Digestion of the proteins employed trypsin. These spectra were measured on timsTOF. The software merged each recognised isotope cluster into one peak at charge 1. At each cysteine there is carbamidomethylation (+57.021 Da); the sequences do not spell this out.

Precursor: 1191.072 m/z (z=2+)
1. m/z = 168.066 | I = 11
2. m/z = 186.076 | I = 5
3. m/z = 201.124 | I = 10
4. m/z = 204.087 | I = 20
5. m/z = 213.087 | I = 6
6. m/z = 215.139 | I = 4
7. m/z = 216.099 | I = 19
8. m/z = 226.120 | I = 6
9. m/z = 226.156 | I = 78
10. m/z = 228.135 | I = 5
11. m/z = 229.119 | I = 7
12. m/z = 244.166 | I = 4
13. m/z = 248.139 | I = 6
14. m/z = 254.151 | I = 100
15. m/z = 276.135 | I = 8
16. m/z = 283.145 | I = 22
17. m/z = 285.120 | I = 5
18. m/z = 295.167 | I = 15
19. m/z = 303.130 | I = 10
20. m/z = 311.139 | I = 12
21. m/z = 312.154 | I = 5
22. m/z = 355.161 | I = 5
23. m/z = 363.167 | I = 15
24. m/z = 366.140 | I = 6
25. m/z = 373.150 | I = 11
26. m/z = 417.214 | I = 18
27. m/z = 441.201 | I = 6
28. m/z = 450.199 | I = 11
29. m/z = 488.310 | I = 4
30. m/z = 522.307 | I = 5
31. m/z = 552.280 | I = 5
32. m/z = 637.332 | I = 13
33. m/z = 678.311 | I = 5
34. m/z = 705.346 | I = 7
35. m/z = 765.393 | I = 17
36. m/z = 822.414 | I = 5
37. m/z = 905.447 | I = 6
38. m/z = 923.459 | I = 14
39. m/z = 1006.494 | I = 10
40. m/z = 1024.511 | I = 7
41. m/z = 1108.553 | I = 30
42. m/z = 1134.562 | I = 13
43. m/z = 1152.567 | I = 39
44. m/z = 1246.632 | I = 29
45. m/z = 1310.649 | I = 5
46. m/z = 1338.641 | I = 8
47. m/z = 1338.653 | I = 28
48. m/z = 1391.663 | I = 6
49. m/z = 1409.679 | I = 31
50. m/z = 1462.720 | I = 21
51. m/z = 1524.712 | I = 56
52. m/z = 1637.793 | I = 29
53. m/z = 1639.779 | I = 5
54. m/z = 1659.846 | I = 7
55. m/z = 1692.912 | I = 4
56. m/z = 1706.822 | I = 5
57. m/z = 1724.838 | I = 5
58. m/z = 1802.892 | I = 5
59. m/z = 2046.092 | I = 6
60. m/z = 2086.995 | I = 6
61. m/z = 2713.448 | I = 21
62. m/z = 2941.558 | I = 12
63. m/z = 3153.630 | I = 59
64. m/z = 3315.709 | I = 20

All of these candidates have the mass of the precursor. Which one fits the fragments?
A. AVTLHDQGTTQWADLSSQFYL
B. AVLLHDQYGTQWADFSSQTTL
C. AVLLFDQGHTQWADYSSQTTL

Final answer: A, AVTLHDQGTTQWADLSSQFYL. Matching the b and y ions to the spectrum gives 15 for A, 0 for B and 0 for C.

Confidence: 99%
Fragment assignments:
y2: 295.167
b5: 522.307
b6: 637.332
b7: 765.393
b8: 822.414
b9: 923.459
b10: 1024.511
b11: 1152.567
b12: 1338.641
b13: 1409.679
b13²⁺: 705.346
b14: 1524.712
b15: 1637.793
b16: 1724.838
b19: 2086.995
y4-H2O: 552.280
b3-H2O: 254.151
b9-H2O: 905.447
b10-H2O: 1006.494
b11-H2O: 1134.562
b13-H2O: 1391.663
b16-H2O: 1706.822
a3: 244.166
a12: 1310.649
int(VT): 201.124
int(TL): 215.139
int(SQ): 216.099
int(DL): 229.119
int(QF-CO): 248.139
int(QF): 276.135
int(FY-CO): 283.145
int(SSQ-H2O): 285.120
int(SSQ): 303.130
int(FY): 311.139
int(SQF): 363.167
int(WAD): 373.150
int(SSQF): 450.199